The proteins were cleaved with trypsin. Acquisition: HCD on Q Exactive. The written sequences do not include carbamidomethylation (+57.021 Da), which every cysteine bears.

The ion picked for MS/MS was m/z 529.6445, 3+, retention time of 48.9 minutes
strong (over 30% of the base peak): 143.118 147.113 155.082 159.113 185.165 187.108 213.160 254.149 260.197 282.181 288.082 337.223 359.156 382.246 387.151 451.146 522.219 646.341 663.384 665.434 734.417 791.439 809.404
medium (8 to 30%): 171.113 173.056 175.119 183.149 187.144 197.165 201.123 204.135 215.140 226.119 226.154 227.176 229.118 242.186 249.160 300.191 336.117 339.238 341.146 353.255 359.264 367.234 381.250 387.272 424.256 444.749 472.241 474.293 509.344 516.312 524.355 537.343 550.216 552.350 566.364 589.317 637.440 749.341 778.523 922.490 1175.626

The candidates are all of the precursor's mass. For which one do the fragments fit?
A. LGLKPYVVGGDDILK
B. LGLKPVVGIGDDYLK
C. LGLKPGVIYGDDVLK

C - LGLKPGVIYGDDVLK.

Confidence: very high
Fragment ions: 143.118 = a2, 147.113 = y1, 171.113 = b2, 242.186 = y2-H2O, 254.149 = int(PGV), 260.197 = y2, 288.082 = int(GDD), 336.117 = int(YGD), 339.238 = int(LKP), 359.264 = y3, 367.234 = int(PGVI), 381.250 = b8-NH3^2+, 382.246 = int(KPGV), 387.151 = int(GDDV), 451.146 = int(YGDD), 474.293 = y4, 509.344 = b5, 566.364 = b6, 589.317 = y5, 637.440 = a7, 646.341 = y6, 665.434 = b7, 778.523 = b8, 809.404 = y7, 922.490 = y8, 1175.626 = y11